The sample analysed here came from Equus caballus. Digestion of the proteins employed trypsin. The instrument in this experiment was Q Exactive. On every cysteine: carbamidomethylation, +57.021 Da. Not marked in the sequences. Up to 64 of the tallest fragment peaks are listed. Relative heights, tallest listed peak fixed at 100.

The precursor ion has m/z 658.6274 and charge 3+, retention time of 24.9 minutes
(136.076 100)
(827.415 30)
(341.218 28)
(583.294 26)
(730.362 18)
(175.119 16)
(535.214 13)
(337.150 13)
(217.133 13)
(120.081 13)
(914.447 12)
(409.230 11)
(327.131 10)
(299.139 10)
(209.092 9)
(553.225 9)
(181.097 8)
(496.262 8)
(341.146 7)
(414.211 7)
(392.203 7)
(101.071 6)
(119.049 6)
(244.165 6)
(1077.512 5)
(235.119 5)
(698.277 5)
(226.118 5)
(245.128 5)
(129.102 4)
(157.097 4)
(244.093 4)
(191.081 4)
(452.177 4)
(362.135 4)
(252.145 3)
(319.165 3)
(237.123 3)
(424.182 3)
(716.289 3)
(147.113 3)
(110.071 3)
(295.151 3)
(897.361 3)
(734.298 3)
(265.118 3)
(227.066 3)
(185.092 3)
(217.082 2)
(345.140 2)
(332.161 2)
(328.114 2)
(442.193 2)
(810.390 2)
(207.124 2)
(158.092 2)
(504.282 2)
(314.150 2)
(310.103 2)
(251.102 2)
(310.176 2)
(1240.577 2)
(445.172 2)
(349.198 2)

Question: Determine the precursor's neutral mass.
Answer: First m/z − 1.00728, then × 3: 1972.860 Da.

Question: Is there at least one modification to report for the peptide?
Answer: No modifications to list.

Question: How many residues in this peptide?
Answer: Its length is 16 residues.

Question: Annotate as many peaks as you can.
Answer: 175.119 -> y1; 409.230 -> y3; 496.262 -> y4; 583.294 -> y5; 730.362 -> y6; 827.415 -> y7; 414.211 -> y7++; 914.447 -> y8; 1077.512 -> y9; 1240.577 -> y10; 734.298 -> b6; 897.361 -> b7; 158.092 -> y1-NH3; 295.151 -> y2-NH3; 392.203 -> y3-NH3; 810.390 -> y7-NH3; 209.092 -> b2-H2O; 337.150 -> b3-H2O; 452.177 -> b4-H2O; 553.225 -> b5-H2O; 716.289 -> b6-H2O; 157.097 -> int(SP-CO); 185.092 -> int(SP); 207.124 -> int(PH-CO); 217.082 -> int(DT); 217.133 -> int(PF-CO); 226.118 -> int(PQ); 235.119 -> int(PH); 237.123 -> int(TY-CO); 244.093 -> int(QD); 245.128 -> int(PF); 251.102 -> int(YS); 265.118 -> int(TY); 299.139 -> int(YY-CO); 314.150 -> int(SPF-H2O); 327.131 -> int(YY); 332.161 -> int(SPF); 341.146 -> int(PQD); 345.140 -> int(QDT); 442.193 -> int(PQDT); 101.071 -> imm. Q; 110.071 -> imm. H; 120.081 -> imm. F; 136.076 -> imm. Y

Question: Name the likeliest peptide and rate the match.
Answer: EPQDTYYYSPFSSPHR
Confidence: 99%
Alternatives: none found